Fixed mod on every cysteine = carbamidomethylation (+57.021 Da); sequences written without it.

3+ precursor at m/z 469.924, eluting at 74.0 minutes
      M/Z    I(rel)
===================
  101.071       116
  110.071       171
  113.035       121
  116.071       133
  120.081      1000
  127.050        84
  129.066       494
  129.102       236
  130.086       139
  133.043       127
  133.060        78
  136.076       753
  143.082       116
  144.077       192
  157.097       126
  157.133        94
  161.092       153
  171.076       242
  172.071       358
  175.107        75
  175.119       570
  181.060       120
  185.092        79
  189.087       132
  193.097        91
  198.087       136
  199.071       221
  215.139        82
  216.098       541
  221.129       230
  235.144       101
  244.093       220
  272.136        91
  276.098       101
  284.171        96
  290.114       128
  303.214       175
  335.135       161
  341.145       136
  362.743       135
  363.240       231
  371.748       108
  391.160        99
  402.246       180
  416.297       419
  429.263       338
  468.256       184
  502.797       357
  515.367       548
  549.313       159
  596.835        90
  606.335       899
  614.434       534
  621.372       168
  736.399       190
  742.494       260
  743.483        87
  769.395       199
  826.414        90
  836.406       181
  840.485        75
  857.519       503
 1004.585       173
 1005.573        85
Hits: {"TNSTFN[+0.9840]QVVLKR": "probable, 95%"}
Calculated monoisotopic mass: 1406.7518 Da | Cleavages seen: 9 of 11 | From protein: Large ribosomal subunit protein eL18 (RPL18, Q07020) | Position in protein: 39-50 | Protein's organism: Homo sapiens | Observed mass: 1406.750 Da | Order not shown by the fragments: T1-N2, S3-T4
Fragment assignments:
ion	m/z
y1	175.119
y2	303.214
y3	416.297
y4	515.367
y5	614.434
y6	742.494
y6++	371.748
y7	857.519
y7++	429.263
y8	1004.585
y8++	502.797
y10++	596.835
b2	216.098
y6-NH3++	363.240
y7-NH3	840.485
b2-H2O	198.087
b2-NH3	199.071
ST-CO internal	161.092
ST-H2O internal	171.076
ST internal	189.087
N[+0.9840]Q internal	244.093
FN[+0.9840]Q internal	391.160
imm. Q	101.071
imm. F	120.081

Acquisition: Sample: Homo sapiens. Sample details: strain: primary erythroid progenitor (CFU-E) cells; material: whole cell lysate; clinical group: healthy donor; treatment: unstimulated, growth factor deprived; method: label-free LC-MS/MS, Q Exactive. Digestion protease: trypsin. How were the ions fragmented? By HCD.